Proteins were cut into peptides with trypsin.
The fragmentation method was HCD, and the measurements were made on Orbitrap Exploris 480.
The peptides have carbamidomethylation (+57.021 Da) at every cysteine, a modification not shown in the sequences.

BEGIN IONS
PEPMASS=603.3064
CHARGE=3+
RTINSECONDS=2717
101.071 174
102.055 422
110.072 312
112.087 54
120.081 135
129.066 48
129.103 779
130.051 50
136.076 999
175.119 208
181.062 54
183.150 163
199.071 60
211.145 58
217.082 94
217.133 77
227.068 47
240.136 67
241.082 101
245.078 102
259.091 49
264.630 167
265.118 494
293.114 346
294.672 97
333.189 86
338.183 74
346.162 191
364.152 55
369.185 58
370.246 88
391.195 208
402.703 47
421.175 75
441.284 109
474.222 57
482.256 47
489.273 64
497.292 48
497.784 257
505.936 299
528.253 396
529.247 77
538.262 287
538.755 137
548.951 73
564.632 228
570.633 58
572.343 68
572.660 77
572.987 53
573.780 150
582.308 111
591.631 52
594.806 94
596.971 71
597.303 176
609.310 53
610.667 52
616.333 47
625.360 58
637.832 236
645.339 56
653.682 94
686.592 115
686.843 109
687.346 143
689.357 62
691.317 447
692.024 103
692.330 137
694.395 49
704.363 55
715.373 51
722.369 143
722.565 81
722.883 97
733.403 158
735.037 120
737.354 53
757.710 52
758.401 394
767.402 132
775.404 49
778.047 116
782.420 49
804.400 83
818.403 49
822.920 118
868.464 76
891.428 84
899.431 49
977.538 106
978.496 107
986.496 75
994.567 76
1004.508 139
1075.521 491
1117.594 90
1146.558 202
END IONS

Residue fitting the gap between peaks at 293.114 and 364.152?
Spacing 71.038 -> alanine (A), residue mass 71.037.

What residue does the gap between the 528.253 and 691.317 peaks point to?
Gap: 163.064 | Match: tyrosine (Y) | Residue mass: 163.063

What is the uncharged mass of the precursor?
1806.897 Da, found by subtracting 1.00728 from the m/z and multiplying the difference by 3.

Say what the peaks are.
175.12 -> y1 +R, 391.20 -> y3 +SE, 528.25 -> y4 +H, 264.63 -> y4²⁺, 691.32 -> y5 +Y, 346.16 -> y5²⁺, 804.40 -> y6 +I, 402.70 -> y6²⁺, 891.43 -> y7 +S, 1075.52 -> y9 +PS, 538.26 -> y9²⁺, 1146.56 -> y10 +A, 573.78 -> y10²⁺, 637.83 -> y11²⁺ +K, 722.88 -> y13²⁺ +GI, 482.26 -> y13³⁺, 758.40 -> y14²⁺ +A, 505.94 -> y14³⁺, 822.92 -> y15²⁺ +E, 548.95 -> y15³⁺, 293.11 -> b2 +YE, 364.15 -> b3 +A, 421.18 -> b4 +G, 1004.51 -> b10, 1117.59 -> b11 +I, 715.37 -> b7-H2O, 986.50 -> b10-H2O, 265.12 -> a2, 597.30 -> parent-H2O³⁺, 101.07 -> int(AG-CO), 129.07 -> int(AG), 199.07 -> int(SE-H2O), 217.08 -> int(SE), 370.25 -> int(AGIK), 102.06 -> Imm-E, 110.07 -> Imm-H, 112.09 -> Imm-R-NH3, 136.08 -> Imm-Y

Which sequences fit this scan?
1) YEAGIKAPSSIYHSER	99%